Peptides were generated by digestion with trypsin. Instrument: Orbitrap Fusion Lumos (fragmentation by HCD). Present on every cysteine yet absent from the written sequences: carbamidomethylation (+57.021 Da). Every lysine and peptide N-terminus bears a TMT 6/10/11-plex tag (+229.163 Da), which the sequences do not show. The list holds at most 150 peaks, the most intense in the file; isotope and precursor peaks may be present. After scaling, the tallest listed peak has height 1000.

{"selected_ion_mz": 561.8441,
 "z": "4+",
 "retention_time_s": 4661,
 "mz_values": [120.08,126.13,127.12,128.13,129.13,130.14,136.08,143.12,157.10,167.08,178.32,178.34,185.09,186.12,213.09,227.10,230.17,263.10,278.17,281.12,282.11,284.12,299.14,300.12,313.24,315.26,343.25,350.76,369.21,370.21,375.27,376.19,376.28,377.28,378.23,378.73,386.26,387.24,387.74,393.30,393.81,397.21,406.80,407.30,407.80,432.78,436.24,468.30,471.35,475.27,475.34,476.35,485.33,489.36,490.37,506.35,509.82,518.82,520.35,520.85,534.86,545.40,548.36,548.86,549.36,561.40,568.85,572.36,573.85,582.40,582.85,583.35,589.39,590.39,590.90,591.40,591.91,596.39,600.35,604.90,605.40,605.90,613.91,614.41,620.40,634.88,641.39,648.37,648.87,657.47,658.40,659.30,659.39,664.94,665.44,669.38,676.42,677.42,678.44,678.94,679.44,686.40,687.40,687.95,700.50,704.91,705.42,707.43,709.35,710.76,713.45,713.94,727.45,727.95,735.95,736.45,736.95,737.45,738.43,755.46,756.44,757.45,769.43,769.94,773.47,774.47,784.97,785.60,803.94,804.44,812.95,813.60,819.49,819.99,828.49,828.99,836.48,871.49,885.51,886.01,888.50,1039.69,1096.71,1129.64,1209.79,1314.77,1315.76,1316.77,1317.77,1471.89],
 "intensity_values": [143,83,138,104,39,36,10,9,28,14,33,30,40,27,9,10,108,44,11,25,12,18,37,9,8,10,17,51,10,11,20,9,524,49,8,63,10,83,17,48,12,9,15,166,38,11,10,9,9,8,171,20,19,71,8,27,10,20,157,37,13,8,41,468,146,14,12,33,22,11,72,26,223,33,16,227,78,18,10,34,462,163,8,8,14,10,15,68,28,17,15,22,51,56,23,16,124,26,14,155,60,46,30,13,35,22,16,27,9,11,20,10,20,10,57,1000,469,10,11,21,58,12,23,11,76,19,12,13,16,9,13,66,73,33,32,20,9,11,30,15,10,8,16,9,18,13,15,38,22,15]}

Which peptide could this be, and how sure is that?
LKIPEGLFDPSNVK [99%]

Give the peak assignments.
376.28 = y1 | 475.34 = y2 | 589.39 = y3 | 676.42 = y4 | 773.47 = y5 | 387.24 = y5^2 | 888.50 = y6 | 343.25 = b1 | 350.76 = b2^2 | 813.60 = b3 | 407.30 = b3^2 | 1039.69 = b5 | 520.35 = b5^2 | 1096.71 = b6 | 548.86 = b6^2 | 1209.79 = b7 | 605.40 = b7^2 | 678.94 = b8^2 | 1471.89 = b9 | 736.45 = b9^2 | 784.97 = b10^2 | 828.49 = b11^2 | 885.51 = b12^2 | 572.36 = y3-NH3 | 658.40 = y4-H2O | 659.39 = y4-NH3 | 755.46 = y5-H2O | 756.44 = y5-NH3 | 378.23 = y5-H2O^2 | 378.73 = y5-NH3^2 | 436.24 = y6-NH3^2 | 596.39 = b7-H2O^2 | 727.45 = b9-H2O^2 | 819.49 = b11-H2O^2 | 315.26 = a1 | 785.60 = a3 | 157.10 = internal-PS-CO | 167.08 = internal-PS-H2O | 185.09 = internal-PS | 213.09 = internal-DP | 227.10 = internal-PE | 263.10 = internal-FD | 281.12 = internal-PSN-H2O | 282.11 = internal-DPS-H2O | 284.12 = internal-PEG | 299.14 = internal-PSN | 300.12 = internal-DPS | 376.19 = internal-LFD | 397.21 = internal-IPEG | 471.35 = internal-KI | 120.08 = imm F | 230.17 = intact tag | 126.13 = reporter ion | 127.12 = reporter ion | 128.13 = reporter ion | 129.13 = reporter ion | 130.14 = reporter ion | 377.28 = y1 13C | 387.74 = y5^2 13C | 407.80 = b3^2 13C | 476.35 = y2 13C | 520.85 = b5^2 13C | 549.36 = b6^2 13C | 590.39 = y3 13C | 605.90 = b7^2 13C | 677.42 = y4 13C | 679.44 = b8^2 13C | 727.95 = b9-H2O^2 13C | 736.95 = b9^2 13C | 737.45 = b9^2 13C2 | 757.45 = y5-NH3 13C | 819.99 = b11-H2O^2 13C | 828.99 = b11^2 13C | 886.01 = b12^2 13C